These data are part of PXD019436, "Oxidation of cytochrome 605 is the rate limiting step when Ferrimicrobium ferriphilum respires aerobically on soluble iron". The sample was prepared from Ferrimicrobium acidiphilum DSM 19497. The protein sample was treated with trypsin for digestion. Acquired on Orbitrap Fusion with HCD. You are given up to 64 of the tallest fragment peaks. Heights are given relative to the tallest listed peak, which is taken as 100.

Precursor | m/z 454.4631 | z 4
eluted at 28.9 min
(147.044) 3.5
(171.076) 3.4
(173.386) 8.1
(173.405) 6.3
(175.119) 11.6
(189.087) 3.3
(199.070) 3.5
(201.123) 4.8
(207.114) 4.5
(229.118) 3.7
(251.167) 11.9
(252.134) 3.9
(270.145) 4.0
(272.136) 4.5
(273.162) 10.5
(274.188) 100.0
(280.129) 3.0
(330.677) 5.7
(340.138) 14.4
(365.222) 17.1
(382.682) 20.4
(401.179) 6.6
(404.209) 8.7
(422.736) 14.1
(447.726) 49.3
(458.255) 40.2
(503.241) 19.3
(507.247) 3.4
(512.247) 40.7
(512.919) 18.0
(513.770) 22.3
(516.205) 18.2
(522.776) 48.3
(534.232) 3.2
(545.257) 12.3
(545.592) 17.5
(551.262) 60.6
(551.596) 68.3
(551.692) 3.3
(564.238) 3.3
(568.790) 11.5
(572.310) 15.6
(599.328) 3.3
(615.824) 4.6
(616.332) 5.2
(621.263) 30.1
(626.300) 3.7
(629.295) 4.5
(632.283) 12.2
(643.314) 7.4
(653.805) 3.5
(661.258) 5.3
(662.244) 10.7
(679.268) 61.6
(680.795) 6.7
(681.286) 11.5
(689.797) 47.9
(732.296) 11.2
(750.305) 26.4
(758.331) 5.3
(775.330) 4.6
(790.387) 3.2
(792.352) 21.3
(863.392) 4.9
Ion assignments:
175.119	y1
274.188	y2
273.162	y4++
330.677	y5++
404.209	y6++
447.726	y7++
512.247	y8++
568.790	y9++
626.300	y10++
512.919	y12+++
551.262	y13+++
564.238	b4
679.268	b5
340.138	b5++
792.352	b6
643.314	y5-NH3
790.387	y6-NH3
503.241	y8-H2O++
661.258	b5-H2O
662.244	b5-NH3
775.330	b6-NH3
201.123	int(DL-CO)
229.118	int(DL)
272.136	int(DR)
401.179	int(DRE)
516.205	int(DRED)
534.232	int(FDRN(deam))
551.596	y13+++ isotope
Proposed sequence: YDREDLESFDRN(deam)VR - almost certain, 99%
Modified residues: deamidation on N12
Calculated monoisotopic mass: 1813.8231 Da
Precursor error: +0.1 ppm
Backbone bonds with an ion: 11 of 13